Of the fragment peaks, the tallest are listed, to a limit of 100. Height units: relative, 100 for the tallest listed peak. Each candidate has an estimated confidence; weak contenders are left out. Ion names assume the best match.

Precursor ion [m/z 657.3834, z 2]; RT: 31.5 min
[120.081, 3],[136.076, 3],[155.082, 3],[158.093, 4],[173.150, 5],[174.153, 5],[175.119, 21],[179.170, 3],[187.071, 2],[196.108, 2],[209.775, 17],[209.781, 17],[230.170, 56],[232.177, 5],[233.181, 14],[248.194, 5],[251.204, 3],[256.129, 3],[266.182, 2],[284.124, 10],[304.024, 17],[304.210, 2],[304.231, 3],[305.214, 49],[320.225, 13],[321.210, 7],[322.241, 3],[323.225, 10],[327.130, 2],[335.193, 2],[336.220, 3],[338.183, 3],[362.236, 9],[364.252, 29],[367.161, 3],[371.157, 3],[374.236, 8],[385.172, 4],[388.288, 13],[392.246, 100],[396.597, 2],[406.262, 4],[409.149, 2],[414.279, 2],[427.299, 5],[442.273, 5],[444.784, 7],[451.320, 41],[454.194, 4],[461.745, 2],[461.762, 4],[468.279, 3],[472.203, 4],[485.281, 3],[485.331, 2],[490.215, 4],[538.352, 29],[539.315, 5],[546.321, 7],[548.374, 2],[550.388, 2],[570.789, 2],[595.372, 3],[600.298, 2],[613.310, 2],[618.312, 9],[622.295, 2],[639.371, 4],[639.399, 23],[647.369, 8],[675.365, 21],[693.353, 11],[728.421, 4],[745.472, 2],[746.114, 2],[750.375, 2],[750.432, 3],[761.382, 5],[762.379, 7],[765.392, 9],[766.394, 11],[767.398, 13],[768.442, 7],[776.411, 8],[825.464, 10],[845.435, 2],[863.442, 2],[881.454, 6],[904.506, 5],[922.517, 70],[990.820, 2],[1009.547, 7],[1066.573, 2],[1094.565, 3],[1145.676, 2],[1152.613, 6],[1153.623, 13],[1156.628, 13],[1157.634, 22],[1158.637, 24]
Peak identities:
- y1 +K[TMTpro], 451.320
- y2 +S, 538.352
- y3 +T, 639.399
- y4 +E, 768.442
- y5 +G, 825.464
- y6 +P, 922.517
- y6^2, 461.762
- b1 +[TMTpro]-S, 392.246
- b3 +PG, 546.321
- b4 +E, 675.365
- b5 +T, 776.411
- b6 +S, 863.442
- y4-18, 750.432
- y6-18, 904.506
- b6-18, 845.435
- a1, 364.252
- a4, 647.369
- int. PGE, 284.124
- int. PGET, 385.172
- int. PGETS, 472.203
- tag ion, 305.214
Peptide matches:
* [TMTpro]-SPGETSK[TMTpro] [99%]
Modifications: a TMTpro tag on the N-terminus and a TMTpro tag on K7
Chemical formula: C44[13C]14H98N10[15N]4O19
Calculated monoisotopic mass: 1312.7484 Da
Explained intensity: 46%
Backbone bonds with an ion: 6 of 6
Precursor neutral mass: 1312.752 Da
Order not fixed by the main ion series: none

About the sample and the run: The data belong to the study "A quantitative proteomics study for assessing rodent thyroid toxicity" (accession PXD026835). The analysed material came from Rattus norvegicus. The sample: strain: Wistar (RjHan:WI), male; material: liver; fraction: 1. Enzyme used for proteolysis: trypsin. Note that the data were acquired on Q Exactive HF with HCD fragmentation.